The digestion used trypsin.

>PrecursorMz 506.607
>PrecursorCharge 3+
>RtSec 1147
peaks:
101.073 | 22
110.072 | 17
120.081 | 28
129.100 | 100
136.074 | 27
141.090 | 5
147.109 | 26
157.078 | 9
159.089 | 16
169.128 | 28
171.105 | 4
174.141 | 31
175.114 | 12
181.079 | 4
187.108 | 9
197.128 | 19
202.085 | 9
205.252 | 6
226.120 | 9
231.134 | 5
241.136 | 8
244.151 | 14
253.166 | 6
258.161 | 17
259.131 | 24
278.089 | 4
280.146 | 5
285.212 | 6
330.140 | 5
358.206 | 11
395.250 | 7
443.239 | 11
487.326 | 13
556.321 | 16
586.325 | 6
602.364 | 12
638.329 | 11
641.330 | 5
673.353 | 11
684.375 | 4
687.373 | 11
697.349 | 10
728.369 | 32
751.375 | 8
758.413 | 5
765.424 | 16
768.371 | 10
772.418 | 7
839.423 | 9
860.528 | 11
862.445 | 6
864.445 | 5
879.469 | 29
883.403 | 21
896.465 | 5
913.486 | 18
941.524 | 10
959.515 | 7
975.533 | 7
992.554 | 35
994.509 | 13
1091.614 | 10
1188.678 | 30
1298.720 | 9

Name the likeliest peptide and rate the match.
NSQPVLNYDALRK [99%]

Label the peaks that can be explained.
ion	m/z
Imm-Y	136.074
b2	202.085
b3	330.140
y10-17^2	586.325
y5	602.364
y6	765.424
y7-17	862.445
y7	879.469
y8-17	975.533
y8	992.554
y9	1091.614
y10	1188.678
y11-18	1298.720

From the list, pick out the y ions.
y5, y6, y7, y8, y9 and y10.

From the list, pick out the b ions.
b2 and b3.

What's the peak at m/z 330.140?
m/z 330.140 is identified as b3, representing the first 3 residues (NSQ), charge 1+.

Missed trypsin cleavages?
n = 1; after R12.